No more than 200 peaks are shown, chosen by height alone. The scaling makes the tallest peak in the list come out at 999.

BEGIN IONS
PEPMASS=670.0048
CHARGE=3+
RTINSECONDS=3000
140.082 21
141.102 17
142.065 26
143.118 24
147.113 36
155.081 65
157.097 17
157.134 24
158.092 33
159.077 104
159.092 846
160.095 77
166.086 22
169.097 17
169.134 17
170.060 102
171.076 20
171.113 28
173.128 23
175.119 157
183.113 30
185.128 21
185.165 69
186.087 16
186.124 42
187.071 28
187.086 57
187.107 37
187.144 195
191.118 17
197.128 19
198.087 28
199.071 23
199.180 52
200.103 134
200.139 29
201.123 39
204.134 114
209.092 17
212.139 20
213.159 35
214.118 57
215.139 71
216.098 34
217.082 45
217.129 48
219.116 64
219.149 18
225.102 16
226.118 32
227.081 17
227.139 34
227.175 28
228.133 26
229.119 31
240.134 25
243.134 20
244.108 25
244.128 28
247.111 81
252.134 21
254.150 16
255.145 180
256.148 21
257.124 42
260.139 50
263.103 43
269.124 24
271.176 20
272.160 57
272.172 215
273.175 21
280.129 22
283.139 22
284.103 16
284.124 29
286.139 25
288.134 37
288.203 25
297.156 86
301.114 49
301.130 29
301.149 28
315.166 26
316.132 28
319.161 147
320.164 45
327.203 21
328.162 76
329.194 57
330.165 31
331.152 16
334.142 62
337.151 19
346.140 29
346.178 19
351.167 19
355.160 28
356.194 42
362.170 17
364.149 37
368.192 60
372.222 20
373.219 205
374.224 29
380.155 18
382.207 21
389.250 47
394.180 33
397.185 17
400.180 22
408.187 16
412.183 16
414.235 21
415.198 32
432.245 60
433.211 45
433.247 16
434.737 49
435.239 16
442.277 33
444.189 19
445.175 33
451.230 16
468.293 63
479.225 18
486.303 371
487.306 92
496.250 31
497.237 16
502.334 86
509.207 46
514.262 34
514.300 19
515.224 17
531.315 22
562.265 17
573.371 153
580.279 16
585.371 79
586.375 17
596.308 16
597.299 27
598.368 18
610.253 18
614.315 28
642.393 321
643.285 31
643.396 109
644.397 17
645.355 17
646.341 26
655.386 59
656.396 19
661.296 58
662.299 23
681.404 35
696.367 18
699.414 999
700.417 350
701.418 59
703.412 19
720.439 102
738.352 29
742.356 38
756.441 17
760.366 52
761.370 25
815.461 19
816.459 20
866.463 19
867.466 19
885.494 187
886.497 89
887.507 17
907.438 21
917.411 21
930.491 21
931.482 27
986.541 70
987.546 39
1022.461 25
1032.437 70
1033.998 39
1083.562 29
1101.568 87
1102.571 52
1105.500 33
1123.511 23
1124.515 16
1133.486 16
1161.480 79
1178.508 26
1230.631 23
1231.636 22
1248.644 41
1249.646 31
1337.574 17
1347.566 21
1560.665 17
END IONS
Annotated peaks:
157.097	int. GV
158.092	y1-NH3
159.092	imm. W
160.095	imm. W iso1
169.097	int. SV-H2O
175.119	y1
185.165	int. VL-CO
187.107	int. SV
198.087	int. QS-H2O
199.071	int. DT-H2O
200.103	b3
213.159	int. VL
214.118	int. GGV
216.098	int. QS
217.082	int. DT
219.116	int. VM[+15.9949]-CO
244.108	int. WG
247.111	int. VM[+15.9949]
255.145	y2-NH3
256.148	y2-NH3 iso1
257.124	int. GAQ
260.139	int. TW-CO
263.103	int. FD
272.172	y2
273.175	y2 iso1
288.134	int. TW
297.156	int. QSV-H2O
301.130	int. WGG
315.166	int. QSV
316.132	int. SVM[+15.9949]-H2O
327.203	int. GGVL
328.162	b4
334.142	int. SVM[+15.9949]
346.140	int. FDT-H2O
346.178	int. VM[+15.9949]V
356.194	y3-NH3
362.170	int. VFD
364.149	int. FDT
373.219	y3
374.224	y3 iso1
394.180	int. M[+15.9949]VF
397.185	b5-H2O
415.198	b5
433.211	int. SVM[+15.9949]V
434.737	y8-NH3 2+
435.239	y8-NH3 2+ iso1
468.293	y4-H2O
486.303	y4
487.306	y4 iso1
496.250	b6-H2O
497.237	b6-NH3
509.207	int. M[+15.9949]VFD
514.262	b6
585.371	y5
586.375	y5 iso1
597.299	b7-CH4SO
642.393	y6
643.285	b7-H2O
643.396	y6 iso1
644.397	y6 iso2
661.296	b7
662.299	b7 iso1
681.404	y7-H2O
696.367	b8-CH4SO
699.414	y7
700.417	y7 iso1
701.418	y7 iso2
742.356	b8-H2O
760.366	b8
761.370	b8 iso1
885.494	y8
886.497	y8 iso1
887.507	y8 iso2
907.438	b9
986.541	y9
987.546	y9 iso1
1022.461	b10
1083.562	y10-H2O
1101.568	y10
1102.571	y10 iso1
1105.500	b11-H2O
1123.511	b11
1124.515	b11 iso1
1230.631	y11-H2O
1231.636	y11-H2O iso1
1248.644	y11
1249.646	y11 iso1
Putative peptide: AGAQSVM[+15.9949]VFDTWGGVLTPR (near certain)
Elemental formula: C89H138N24O27S | Explained intensity: 64% | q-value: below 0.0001 | Protein: Uroporphyrinogen decarboxylase (hemE, B6ENB7) | Protein positions: 199-217 | Protein's organism: Aliivibrio salmonicida | Order not fixed by the main ion series: A1-A3
Looks chimeric with: TIDANVPAQYRDADDEWFALTLR [z=4] - b2 215.139, y2 288.203, b3 330.165, y3 389.250, y4 502.334, y5 573.371, b6 614.315, y6 720.439

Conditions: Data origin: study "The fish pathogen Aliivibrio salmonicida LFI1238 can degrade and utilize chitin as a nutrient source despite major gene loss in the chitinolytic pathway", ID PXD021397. The sample derives from Aliivibrio salmonicida LFI1238. The sample: strain: LFI1238; medium: minimal medium with 1% beta-chitin as sole carbon source; time: mid-exponential phase. The protease here was trypsin. How were the spectra acquired? On Q Exactive, using HCD.